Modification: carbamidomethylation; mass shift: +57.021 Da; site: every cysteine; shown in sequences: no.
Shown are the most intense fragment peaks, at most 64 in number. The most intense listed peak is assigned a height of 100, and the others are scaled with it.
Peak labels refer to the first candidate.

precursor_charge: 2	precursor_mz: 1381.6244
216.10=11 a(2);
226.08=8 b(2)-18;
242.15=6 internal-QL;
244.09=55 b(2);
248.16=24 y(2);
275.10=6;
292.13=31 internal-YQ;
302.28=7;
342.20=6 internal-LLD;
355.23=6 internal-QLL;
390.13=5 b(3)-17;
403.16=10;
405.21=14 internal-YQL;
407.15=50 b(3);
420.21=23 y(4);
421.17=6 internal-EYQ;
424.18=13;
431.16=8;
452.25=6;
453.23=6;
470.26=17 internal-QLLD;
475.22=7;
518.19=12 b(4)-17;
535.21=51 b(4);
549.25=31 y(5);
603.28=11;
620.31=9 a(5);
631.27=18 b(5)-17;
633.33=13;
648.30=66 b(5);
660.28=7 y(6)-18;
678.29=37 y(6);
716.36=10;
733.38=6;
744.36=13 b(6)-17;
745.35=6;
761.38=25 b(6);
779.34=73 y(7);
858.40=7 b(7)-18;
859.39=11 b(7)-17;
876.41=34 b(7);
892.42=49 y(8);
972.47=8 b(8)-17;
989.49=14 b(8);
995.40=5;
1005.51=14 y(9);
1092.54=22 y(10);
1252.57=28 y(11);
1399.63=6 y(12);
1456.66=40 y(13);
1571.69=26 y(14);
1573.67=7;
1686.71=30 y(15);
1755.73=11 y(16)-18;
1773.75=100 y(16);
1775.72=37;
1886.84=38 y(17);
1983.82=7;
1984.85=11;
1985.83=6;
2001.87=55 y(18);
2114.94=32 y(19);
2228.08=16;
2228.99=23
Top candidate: NEYQLLDISDDGFCSLLTEEGDTK 0.99
Formula: C117H180N28O47S
Precursor mass error: +2.4 ppm
Cleavages seen: 20 of 23
From protein: Translation initiation factor 5A C-terminal domain-containing protein (Esi_0000_0612, D8LBS0)
Organism: Ectocarpus siliculosus

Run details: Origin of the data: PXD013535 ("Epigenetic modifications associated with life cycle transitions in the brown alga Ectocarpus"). Organism(s): Ectocarpus siliculosus. Recorded for this sample: strain: Ec32; material: histones from isolated nuclei; extract: acid-extracted histones, SDS-PAGE gel band, protease digest. Protease for the digest: trypsin. Setup: Q Exactive HF-X, HCD.